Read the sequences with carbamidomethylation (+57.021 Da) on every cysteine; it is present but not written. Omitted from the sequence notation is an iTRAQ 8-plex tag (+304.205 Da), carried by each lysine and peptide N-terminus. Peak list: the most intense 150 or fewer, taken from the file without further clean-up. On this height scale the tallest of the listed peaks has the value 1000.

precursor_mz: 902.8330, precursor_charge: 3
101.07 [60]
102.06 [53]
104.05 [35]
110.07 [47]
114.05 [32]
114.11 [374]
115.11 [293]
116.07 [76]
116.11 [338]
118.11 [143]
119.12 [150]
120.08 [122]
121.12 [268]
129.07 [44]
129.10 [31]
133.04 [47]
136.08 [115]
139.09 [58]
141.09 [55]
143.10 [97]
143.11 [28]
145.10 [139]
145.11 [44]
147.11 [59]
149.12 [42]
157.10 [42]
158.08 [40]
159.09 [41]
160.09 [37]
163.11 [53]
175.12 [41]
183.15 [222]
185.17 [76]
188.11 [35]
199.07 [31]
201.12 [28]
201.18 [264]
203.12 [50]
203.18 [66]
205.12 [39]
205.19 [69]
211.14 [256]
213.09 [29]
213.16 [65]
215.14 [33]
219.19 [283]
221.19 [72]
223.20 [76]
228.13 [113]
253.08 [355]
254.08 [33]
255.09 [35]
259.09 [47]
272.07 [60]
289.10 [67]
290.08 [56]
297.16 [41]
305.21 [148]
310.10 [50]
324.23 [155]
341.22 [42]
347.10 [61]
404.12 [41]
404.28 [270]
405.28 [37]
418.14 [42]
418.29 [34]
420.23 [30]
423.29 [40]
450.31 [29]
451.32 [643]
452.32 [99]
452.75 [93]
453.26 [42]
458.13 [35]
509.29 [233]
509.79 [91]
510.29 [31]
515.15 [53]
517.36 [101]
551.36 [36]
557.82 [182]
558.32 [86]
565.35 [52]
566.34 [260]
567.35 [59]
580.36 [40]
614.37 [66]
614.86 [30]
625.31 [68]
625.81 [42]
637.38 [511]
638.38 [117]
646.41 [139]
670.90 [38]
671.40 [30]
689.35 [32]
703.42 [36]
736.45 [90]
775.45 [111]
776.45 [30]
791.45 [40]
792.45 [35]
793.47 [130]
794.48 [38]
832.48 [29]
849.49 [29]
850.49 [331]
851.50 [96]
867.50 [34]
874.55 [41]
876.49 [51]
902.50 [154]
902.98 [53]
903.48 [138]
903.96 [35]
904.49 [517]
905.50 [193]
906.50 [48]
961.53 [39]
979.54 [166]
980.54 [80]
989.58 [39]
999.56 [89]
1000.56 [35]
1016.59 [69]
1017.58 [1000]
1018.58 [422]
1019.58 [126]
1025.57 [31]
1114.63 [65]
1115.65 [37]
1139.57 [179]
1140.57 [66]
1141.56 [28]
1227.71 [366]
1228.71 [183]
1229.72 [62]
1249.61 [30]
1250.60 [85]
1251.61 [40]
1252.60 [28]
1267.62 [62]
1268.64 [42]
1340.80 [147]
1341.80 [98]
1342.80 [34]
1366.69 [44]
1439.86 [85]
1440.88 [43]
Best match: VLEEELPILVQCEGGVADK, almost certain
Molecular formula: C105[13C]14H200N28[15N]2O38S
Mass error: +0.0 ppm
Bonds covered: 18 of 18
Taxon: Penaeus vannamei
Precursor neutral mass: 2705.477 Da
Residues whose order the peaks leave open: none
Ion assignments:
mz,ion
451.32,y1
566.34,y2
637.38,y3
736.45,y4
793.47,y5
850.49,y6
979.54,y7
1139.57,y8
1267.62,y9
1366.69,y10
404.28,b1
517.36,b2
646.41,b3
775.45,b4
904.49,b5
1017.58,b6
1114.63,b7
1227.71,b8
1340.80,b9
1439.86,b10
832.48,y6-H2O
961.53,y7-H2O
1249.61,y9-H2O
1250.60,y9-NH3
625.31,y9-H2O(2+)
999.56,b6-H2O
876.49,a5
989.58,a6
129.10,GV-CO internal
157.10,GV internal
183.15,LP-CO internal
185.17,LV-CO internal
211.14,LP internal
213.16,LV internal
228.13,VQ internal
259.09,EE internal
289.10,QC internal
324.23,LPI internal
341.22,LVQ internal
347.10,CEG internal
404.12,CEGG internal
418.14,QCE internal
423.29,PILV internal
551.36,PILVQ internal
101.07,immonium Q
102.06,immonium E
133.04,immonium C(cam)
305.21,cleaved tag
114.11,reporter ion
115.11,reporter ion
116.11,reporter ion
118.11,reporter ion
119.12,reporter ion
121.12,reporter ion
405.28,b1+i
452.32,y1+i
567.35,y2+i
625.81,y9-H2O(2+)+i
638.38,y3+i
851.50,y6+i
905.50,b5+i
906.50,b5+2i
980.54,y7+i
1018.58,b6+i
1019.58,b6+2i
1140.57,y8+i
1228.71,b8+i
1229.72,b8+2i
1251.61,y9-NH3+i
1252.60,y9-NH3+2i
1341.80,b9+i
1342.80,b9+2i

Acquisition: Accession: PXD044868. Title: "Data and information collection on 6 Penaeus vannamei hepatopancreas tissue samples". The sample was obtained from Penaeus vannamei. Sample details: material: hepatopancreas; treatment: white spot syndrome virus infection; time: 12 h post infection. Protease: trypsin. Spectrometer: Q Exactive HF.